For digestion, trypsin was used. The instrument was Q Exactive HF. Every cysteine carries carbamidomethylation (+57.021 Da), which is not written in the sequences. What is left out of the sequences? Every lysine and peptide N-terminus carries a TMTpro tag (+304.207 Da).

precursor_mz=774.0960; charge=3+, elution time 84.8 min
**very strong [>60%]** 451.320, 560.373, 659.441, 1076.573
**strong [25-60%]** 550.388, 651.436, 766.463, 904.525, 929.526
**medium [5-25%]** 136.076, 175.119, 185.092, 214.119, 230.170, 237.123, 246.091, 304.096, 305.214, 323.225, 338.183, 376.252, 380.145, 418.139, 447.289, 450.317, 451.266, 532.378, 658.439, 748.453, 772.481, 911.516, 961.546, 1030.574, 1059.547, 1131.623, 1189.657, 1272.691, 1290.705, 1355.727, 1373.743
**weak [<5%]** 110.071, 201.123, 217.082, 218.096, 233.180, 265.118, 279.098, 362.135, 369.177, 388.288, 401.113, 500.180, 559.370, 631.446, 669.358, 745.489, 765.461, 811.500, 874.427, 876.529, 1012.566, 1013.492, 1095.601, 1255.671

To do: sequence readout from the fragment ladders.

A neutral mass of 2319.266 Da follows from the precursor at m/z 774.0960 with charge 3+.

Take water plus a proton (19.018) as the start and read the y series from the C-terminus:
y1 451.320: +432.302 = K(+304.21)
y2 550.388: +99.068 = V
y3 651.436: +101.048 = T
y4 766.463: +115.027 = D
y5 929.526: +163.063 = Y
y6 1030.574: +101.048 = T
y7 1131.623: +101.049 = T
From the last y ion up to MH+: 1188.65 = residues left unassigned

With a proton (1.007) as the starting point, the b ladder from the N-terminus reads:
b1 376.252: +375.245 = A with the terminal +304.21
b2 447.289: +71.037 = A
b3 560.373: +113.084 = L/I
b4 659.441: +99.068 = V
b6 904.525: +245.084 = a gap, perhaps M + N
b7 961.546: +57.021 = G
b8 1076.573: +115.027 = D
b9 1189.657: +113.084 = L/I
b10 1290.705: +101.048 = T

Reading, N- to C-terminus: AALV[245.084 Da]GDLTTYDTVK (unresolved stretches are given as masses). Read L as L or I.

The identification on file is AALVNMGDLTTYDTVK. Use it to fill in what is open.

NM weighs 245.083, for the gap of 245.084.
The peptide's calculated mass is 2319.264 Da.

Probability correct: 0.99
Identified fragments:
451.320,y1
550.388,y2
651.436,y3
766.463,y4
929.526,y5
1030.574,y6
1131.623,y7
376.252,b1
447.289,b2
560.373,b3
659.441,b4
904.525,b6
961.546,b7
1076.573,b8
1189.657,b9
1290.705,b10
748.453,y4-H2O
911.516,y5-H2O
1012.566,y6-H2O
1059.547,b8-NH3
1272.691,b10-H2O
1373.743,b11-H2O
532.378,a3
631.446,a4
876.529,a6
201.123,internal TV
214.119,internal VN
217.082,internal DT
218.096,internal NM-CO
237.123,internal TY-CO
246.091,internal NM
265.118,internal TY
279.098,internal YD
304.096,internal MGD
362.135,internal TYD-H2O
380.145,internal TYD
418.139,internal NMGD
136.076,Imm-Y
305.214,tag ion